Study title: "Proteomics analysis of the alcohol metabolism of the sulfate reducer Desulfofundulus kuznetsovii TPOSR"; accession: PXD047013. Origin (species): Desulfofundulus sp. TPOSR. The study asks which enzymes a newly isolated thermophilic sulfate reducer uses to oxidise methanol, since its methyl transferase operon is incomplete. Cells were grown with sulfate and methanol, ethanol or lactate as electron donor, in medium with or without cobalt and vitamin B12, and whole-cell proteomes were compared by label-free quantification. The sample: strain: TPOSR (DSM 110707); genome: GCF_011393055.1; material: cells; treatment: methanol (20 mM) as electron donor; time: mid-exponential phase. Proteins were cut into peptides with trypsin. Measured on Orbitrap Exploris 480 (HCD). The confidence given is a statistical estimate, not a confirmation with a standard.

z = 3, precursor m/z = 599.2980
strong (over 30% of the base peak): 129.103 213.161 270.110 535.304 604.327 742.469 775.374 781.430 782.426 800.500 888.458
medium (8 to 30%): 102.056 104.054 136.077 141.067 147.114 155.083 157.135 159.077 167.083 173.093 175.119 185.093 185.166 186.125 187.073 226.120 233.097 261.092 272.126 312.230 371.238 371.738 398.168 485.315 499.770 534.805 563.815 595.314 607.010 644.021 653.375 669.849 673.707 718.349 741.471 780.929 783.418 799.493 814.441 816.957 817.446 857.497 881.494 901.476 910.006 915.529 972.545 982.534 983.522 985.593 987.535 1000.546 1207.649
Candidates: {"ADDGVMPQTVEAINHAK": "confident, 99%"}
Modifications: none; Molecular formula: C75H122N22O27S; Calculated monoisotopic mass: 1794.8570 Da; Cleavages seen: 8 of 16; Precursor neutral mass: 1794.872 Da
Identified fragments:
* 102.056 = imm E
* 104.054 = imm M
* 129.103 = y1-H2O+
* 147.114 = y1+
* 159.077 = a2+
* 187.073 = b2+
* 604.327 = y11++
* 653.375 = y6+
* 669.849 = y12++
* 782.426 = y7+
* 881.494 = y8+
* 982.534 = y9+
* 1207.649 = y11+